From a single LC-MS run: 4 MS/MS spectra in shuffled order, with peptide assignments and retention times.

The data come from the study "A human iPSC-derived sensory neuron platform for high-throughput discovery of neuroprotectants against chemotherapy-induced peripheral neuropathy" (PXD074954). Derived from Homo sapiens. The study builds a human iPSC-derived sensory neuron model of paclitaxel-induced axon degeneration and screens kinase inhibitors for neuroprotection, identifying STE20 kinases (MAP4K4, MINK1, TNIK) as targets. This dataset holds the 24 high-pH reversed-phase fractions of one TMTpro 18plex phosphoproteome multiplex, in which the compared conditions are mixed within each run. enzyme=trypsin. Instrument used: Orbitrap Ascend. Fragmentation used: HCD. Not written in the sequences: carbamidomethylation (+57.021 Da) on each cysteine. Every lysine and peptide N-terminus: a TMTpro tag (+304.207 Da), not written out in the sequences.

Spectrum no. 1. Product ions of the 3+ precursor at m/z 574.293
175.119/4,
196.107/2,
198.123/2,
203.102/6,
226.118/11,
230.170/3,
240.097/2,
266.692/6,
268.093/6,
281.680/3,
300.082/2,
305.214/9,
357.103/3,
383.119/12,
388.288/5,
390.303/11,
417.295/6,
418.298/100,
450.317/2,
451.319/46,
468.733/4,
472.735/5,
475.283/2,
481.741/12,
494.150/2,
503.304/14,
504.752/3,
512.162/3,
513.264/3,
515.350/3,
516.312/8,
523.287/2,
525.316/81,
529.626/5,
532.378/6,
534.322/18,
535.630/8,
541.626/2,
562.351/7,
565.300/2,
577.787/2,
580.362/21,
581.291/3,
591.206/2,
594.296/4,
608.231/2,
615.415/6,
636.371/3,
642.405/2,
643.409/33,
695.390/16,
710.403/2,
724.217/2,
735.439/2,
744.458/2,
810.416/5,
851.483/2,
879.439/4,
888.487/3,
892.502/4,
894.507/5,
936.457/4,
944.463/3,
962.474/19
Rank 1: LPQTS(ph)DDEK (prob. 0.95)
Interpreted peaks: 198.12: int. PQ-CO, 226.12: int. PQ, 281.68: y2-H2O^2, 305.21: intact tag, 390.30: a1, 418.30: b1, 451.32: y1, 515.35: b2, 562.35: y2-H2O, 580.36: y2, 615.42: a3, 643.41: b3, 695.39: y3, 724.22: int. PQTS(ph)DD, 744.46: b4, 810.42: y4, 879.44: y5-H3PO4
RT: 44.6 min

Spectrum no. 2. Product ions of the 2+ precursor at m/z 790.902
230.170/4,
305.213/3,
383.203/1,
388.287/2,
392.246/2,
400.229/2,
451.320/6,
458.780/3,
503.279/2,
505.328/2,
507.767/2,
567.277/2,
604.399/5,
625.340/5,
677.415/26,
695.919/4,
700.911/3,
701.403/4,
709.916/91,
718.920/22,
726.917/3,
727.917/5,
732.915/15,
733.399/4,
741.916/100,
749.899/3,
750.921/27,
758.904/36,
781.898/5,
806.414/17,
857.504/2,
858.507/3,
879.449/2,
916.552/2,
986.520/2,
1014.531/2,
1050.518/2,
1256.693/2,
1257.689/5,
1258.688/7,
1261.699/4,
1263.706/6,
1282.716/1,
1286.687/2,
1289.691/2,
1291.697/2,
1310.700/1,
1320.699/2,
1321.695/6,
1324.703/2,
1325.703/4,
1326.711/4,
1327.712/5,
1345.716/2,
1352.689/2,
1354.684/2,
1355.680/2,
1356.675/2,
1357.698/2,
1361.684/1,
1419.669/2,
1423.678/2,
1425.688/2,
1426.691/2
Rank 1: M(ox)DRT(ph)PEK (prob. 0.85); alternatively anything else (prob. 0.15)
Interpreted peaks: 305.21: intact tag, 451.32: y1, 458.78: y5-H3PO4^2, 503.28: b2-CH4SO, 507.77: y5^2, 567.28: b2, 677.42: y3, 741.92: p-H3PO4^2, 758.90: p-CH4SO^2, 781.90: p-H2O^2, 806.41: b4-H3PO4, 916.55: y5-H3PO4, 1014.53: y5
RT: 42.2 min

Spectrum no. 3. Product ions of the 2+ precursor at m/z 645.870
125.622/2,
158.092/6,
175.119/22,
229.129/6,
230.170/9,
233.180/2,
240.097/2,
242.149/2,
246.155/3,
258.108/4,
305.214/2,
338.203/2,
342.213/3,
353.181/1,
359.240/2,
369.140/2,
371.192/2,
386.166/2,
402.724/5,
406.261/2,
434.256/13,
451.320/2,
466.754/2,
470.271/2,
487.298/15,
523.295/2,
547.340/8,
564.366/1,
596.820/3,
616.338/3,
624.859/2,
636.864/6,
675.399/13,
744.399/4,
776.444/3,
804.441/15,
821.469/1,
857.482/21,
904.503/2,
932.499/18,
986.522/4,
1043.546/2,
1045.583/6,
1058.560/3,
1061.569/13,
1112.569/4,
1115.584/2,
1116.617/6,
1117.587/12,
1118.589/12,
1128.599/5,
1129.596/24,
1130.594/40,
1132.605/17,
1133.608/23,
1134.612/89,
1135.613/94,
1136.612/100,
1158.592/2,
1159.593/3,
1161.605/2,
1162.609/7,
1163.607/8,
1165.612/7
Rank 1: ELQEQLAR (prob. 0.99)
Interpreted peaks: 158.09: y1-NH3, 175.12: y1, 229.13: y2-NH3, 246.16: y2, 305.21: intact tag, 342.21: y3-NH3, 353.18: int. LQE-H2O, 359.24: y3, 371.19: int. LQE, 386.17: int. QEQ, 406.26: a1, 434.26: b1, 470.27: y4-NH3, 487.30: y4, 547.34: b2, 616.34: y5, 636.86: p-H2O^2, 675.40: b3, 744.40: y6, 776.44: a4, 804.44: b4, 857.48: y7, 904.50: a5, 932.50: b5, 1045.58: b6, 1116.62: b7
RT: 51.5 min

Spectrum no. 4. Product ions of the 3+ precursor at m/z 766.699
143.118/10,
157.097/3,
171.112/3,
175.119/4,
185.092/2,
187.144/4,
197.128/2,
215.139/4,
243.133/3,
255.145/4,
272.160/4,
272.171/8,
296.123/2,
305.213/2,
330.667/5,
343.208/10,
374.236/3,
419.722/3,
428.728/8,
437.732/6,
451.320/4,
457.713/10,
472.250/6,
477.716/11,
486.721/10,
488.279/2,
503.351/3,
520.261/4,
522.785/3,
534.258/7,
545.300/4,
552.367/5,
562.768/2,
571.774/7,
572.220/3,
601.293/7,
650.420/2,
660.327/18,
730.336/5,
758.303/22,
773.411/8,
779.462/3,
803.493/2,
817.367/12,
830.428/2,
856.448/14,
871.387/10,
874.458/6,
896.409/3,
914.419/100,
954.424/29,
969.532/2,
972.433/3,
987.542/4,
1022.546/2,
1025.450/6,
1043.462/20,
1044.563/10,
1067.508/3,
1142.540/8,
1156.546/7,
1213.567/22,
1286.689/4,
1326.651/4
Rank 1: S(ph)GGGDLTLGLEPSEEEAPR (prob. 0.99)
Interpreted peaks: 143.12: int. LG-CO, 157.10: int. PS-CO, 171.11: int. LG, 175.12: y1, 185.09: int. PS, 187.14: int. LT-CO, 197.13: int. LT-H2O, 215.14: int. LT, 243.13: int. LE, 255.15: y2-NH3, 272.16: int. TLG, 272.17: y2, 305.21: intact tag, 343.21: y3, 457.71: y8^2, 472.25: y4, 488.28: b3-H3PO4, 545.30: b4-H3PO4, 572.22: int. PSEEE, 601.29: y5, 660.33: b5-H3PO4, 730.34: y6, 758.30: b5, 773.41: b6-H3PO4, 817.37: y7, 871.39: b6, 874.46: b7-H3PO4, 896.41: y8-H2O, 914.42: y8, 954.42: b7-H2O, 972.43: b7, 987.54: b8-H3PO4, 1025.45: y9-H2O, 1043.46: y9, 1044.56: b9-H3PO4, 1067.51: b8-H2O, 1142.54: b9, 1156.55: y10, 1213.57: y11, 1286.69: b11-H3PO4, 1326.65: y12
RT: 52.1 min